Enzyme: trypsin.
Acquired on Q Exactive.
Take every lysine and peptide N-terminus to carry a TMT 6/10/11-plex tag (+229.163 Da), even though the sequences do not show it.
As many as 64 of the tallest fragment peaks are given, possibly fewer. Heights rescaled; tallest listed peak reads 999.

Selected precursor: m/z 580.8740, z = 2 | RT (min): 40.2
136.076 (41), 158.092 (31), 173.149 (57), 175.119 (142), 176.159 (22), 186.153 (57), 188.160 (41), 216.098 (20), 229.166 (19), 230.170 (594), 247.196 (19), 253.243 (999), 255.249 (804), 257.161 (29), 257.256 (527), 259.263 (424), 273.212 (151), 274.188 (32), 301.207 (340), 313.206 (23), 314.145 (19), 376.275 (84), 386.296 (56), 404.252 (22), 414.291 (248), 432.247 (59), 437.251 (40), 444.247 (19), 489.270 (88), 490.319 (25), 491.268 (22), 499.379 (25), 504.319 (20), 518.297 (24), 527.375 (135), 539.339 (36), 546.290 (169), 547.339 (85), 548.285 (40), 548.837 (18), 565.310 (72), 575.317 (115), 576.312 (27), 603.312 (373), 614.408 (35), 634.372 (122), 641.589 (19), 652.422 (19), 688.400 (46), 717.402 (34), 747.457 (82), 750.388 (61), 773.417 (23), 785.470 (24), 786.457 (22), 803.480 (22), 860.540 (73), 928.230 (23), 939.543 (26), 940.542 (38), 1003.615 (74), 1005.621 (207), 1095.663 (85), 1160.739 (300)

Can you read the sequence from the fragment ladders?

The precursor ion at m/z 580.8740 carries charge 2+, so its neutral mass is 1159.733 Da.

Start at 19.018 (water plus a proton) and follow the y series from the C-terminus:
y1 376.275: +357.257 = K(+229.16)
y2 490.319: +114.044 = N
y3 547.339: +57.020 = G
y4 634.372: +87.033 = S
y5 747.457: +113.085 = L/I
y6 860.540: +113.083 = L/I
Whole peptide (MH+) minus the last y ion: 300.20 = A with the terminal +229.16

The b series goes from the N-terminus, and its starting value is a proton (1.007):
b1 301.207: +300.200 = A with the terminal +229.16
b2 414.291: +113.084 = L/I
b3 527.375: +113.084 = L/I
b4 614.408: +87.033 = S
b6 785.470: +171.062 = a gap that could be G + N
Taking water and the last b ion from MH+ leaves 357.26 = K(+229.16)

Spectrum assigned to ALLSGNK (calc. 1159.733 Da). Note that the steps do not separate L from I.

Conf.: 0.99
Assigned peaks: 230.170 [intact tag], 273.212 [a1], 301.207 [b1], 376.275 [y1], 386.296 [a2], 414.291 [b2], 490.319 [y2], 499.379 [a3], 527.375 [b3], 547.339 [y3], 614.408 [b4], 634.372 [y4], 747.457 [y5], 785.470 [b6], 860.540 [y6], 1160.739 [precursor]
Further peaks fit a co-eluting peptide: AMGGGIGNTGQQYVR (3+, m/z 579.97): 175.119 [y1], 274.188 [y2], 432.247 [b2], 437.251 [y3], 489.270 [b3], 546.290 [b4], 565.310 [y4], 603.312 [b5], 750.388 [y6], 773.417 [b7]